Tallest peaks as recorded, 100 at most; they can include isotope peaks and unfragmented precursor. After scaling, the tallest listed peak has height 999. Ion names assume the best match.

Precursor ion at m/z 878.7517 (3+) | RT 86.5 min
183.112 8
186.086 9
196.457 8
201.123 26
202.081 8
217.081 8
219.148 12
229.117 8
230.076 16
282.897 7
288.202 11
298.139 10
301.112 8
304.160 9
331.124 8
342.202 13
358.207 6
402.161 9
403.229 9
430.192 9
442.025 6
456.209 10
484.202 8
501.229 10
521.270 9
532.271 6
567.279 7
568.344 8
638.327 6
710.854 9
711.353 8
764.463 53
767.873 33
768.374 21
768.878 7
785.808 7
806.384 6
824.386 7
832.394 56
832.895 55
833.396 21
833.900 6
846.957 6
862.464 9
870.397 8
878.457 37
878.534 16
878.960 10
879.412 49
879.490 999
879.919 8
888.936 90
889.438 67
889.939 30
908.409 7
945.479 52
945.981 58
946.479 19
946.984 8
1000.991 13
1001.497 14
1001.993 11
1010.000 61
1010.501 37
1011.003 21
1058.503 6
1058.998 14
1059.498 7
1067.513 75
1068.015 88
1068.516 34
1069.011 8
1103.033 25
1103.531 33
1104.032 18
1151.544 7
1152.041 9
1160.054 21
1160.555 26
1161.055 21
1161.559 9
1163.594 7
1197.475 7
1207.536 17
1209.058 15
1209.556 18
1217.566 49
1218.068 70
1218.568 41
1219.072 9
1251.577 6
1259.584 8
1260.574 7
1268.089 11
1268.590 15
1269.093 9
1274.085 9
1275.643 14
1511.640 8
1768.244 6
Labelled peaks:
403.229 → y3
532.271 → y4
945.479 → y7
567.279 → y9 2+
710.854 → y12 2+
767.873 → y13 2+
832.394 → y14 2+
888.936 → y15 2+
1010.000 → y17 2+
1067.513 → y18 2+
1103.033 → y19 2+
1160.054 → y20 2+
1217.566 → y21 2+
1268.089 → y22 2+
201.123 → b2
430.192 → b4
501.229 → b5
1000.991 → y17-H2O 2+
1058.503 → y18-H2O 2+
1058.998 → y18-NH3 2+
1151.544 → y20-NH3 2+
1209.058 → y21-NH3 2+
1259.584 → y22-NH3 2+
183.112 → b2-H2O
298.139 → b3-H2O
484.202 → b5-NH3
186.086 → int. NA
202.081 → int. NS
217.081 → int. TD
229.117 → int. ID
230.076 → int. DN
301.112 → int. DNA
331.124 → int. TDN
402.161 → int. TDNA
711.353 → y12 2+ M+1
768.374 → y13 2+ M+1
768.878 → y13 2+ M+2
832.895 → y14 2+ M+1
833.396 → y14 2+ M+2
833.900 → y14 2+ M+3
889.438 → y15 2+ M+1
889.939 → y15 2+ M+2
946.479 → y7 M+1
1001.497 → y17-H2O 2+ M+1
1001.993 → y17-H2O 2+ M+2
1010.501 → y17 2+ M+1
1011.003 → y17 2+ M+2
1059.498 → y18-NH3 2+ M+1
1068.015 → y18 2+ M+1
1068.516 → y18 2+ M+2
1069.011 → y18 2+ M+3
1103.531 → y19 2+ M+1
1104.032 → y19 2+ M+2
1152.041 → y20-NH3 2+ M+1
1160.555 → y20 2+ M+1
1161.055 → y20 2+ M+2
1161.559 → y20 2+ M+3
1209.556 → y21-NH3 2+ M+1
1218.068 → y21 2+ M+1
1218.568 → y21 2+ M+2
1219.072 → y21 2+ M+3
1268.590 → y22 2+ M+1
1269.093 → y22 2+ M+2
Suggested sequence: VTDNADELIENSSLTSQREEIDR
Estimated confidence: 0.99
Precursor mass error: -3.2 ppm
Matched intensity: 49%
Cleavages seen: 14 of 22
Precursor neutral mass: 2633.233 Da
Residues whose order the peaks leave open: E7-L8, S12-L14, T15-S16, Q17-E19, I21-R23

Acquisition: Biological source: Sparus aurata. The sample: material: skin mucus; treatment: hypoxia. Proteins were digested with trypsin. Mass spectrometer used: Q Exactive.